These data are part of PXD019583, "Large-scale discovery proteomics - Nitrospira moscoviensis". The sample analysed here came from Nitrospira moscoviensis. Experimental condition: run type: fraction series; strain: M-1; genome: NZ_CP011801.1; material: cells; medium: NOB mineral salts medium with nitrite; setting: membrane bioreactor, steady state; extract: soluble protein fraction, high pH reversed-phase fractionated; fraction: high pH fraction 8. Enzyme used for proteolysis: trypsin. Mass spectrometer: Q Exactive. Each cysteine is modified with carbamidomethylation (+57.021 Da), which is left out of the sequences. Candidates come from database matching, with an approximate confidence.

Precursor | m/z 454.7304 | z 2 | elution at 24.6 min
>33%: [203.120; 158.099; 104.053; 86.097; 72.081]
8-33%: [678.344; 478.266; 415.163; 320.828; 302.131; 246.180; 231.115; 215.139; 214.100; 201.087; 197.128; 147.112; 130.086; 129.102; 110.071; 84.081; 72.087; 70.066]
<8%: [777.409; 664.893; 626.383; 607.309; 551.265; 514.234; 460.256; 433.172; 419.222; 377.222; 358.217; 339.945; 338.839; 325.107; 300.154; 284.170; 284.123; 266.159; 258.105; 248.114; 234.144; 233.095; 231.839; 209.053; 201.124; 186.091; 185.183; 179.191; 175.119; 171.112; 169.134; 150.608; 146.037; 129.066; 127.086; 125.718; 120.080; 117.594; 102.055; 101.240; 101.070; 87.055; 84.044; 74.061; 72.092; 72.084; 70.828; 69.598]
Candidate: MVAETMVK
Assignment confidence: 99%
Calculated monoisotopic mass: 907.4507 Da; Intensity explained: 53%; Bonds covered: 7 of 7; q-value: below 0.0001; Taxon: Nitrospira moscoviensis; Order not fixed by the main ion series: none
What each peak is: 147.11: y1 | 246.18: y2 | 377.22: y3 | 478.27: y4 | 607.31: y5 | 678.34: y6 | 777.41: y7 | 231.12: b2 | 129.10: y1-H2O | 130.09: y1-NH3 | 460.26: y4-H2O | 514.23: b5-H2O | 203.12: a2 | 284.12: internal AET-H2O | 300.15: internal VAE | 302.13: internal AET | 433.17: internal AETM | 72.08: imm(V) | 74.06: imm(T) | 84.04: imm(E-H2O) | 84.08: imm(K-NH3) | 102.06: imm(E) | 104.05: imm(M)